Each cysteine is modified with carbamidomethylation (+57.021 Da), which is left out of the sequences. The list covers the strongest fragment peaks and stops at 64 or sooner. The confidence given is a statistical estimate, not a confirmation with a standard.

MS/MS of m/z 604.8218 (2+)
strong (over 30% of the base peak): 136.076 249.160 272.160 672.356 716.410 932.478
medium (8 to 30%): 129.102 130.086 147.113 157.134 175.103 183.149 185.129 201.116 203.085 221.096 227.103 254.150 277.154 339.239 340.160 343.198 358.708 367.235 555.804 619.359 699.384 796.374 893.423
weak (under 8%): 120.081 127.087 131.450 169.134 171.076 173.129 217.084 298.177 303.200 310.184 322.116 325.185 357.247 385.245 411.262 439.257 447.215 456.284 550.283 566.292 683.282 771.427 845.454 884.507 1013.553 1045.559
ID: YLSEPPLAYR, 99%
Formula: C57H85N13O16; Calculated mass: 1207.6237 Da; Precursor error: +4.4 ppm; Cleavages seen: 5 of 9; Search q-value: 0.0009; Taxon: Brucella abortus; Neutral mass: 1207.629 Da
Fragment assignments:
- 619.359: y5
- 310.184: y5(2+)
- 716.410: y6
- 358.708: y6(2+)
- 845.454: y7
- 932.478: y8
- 1045.559: y9
- 277.154: b2
- 699.384: y6-NH3
- 249.160: a2
- 157.134: internal LA-CO
- 185.129: internal LA
- 217.084: internal SE
- 227.103: internal EP
- 136.076: immonium Y

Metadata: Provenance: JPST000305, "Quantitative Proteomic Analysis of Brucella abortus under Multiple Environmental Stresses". Sampled organism(s): Brucella abortus. Sample details: strain: 104-M; material: cells. Proteins were subjected to digestion with trypsin. MS/MS acquired on Q Exactive.